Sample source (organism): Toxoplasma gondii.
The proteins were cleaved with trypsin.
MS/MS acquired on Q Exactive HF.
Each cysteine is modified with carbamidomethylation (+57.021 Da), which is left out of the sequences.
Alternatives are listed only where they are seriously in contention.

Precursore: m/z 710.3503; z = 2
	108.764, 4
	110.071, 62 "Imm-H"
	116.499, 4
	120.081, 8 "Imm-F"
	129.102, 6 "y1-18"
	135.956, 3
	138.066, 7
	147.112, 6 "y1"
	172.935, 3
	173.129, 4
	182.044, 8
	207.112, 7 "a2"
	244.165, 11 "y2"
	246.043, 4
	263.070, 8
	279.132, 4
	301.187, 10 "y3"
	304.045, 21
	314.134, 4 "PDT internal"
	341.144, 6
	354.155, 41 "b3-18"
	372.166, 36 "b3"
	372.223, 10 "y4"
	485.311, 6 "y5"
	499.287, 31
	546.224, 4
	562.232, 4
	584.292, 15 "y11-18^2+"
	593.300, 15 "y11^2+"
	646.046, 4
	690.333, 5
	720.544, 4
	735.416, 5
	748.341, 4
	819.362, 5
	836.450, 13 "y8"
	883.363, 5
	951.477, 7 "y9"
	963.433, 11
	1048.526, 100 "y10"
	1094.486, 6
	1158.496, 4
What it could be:
  SFHPDTSYIAGPK: 99%
Modified residues: none
Calculated monoisotopic mass: 1418.6830 Da
Mass error: +2.1 ppm
Share of listed intensity explained: 68%
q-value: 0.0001
From protein: Microneme protein MIC17A (MIC17A, S8GIC9)
Protein positions: 187-199
Protein's organism: Toxoplasma gondii
Precursor neutral mass: 1418.686 Da
Residues the ladder does not order: S1-F2, T6-Y8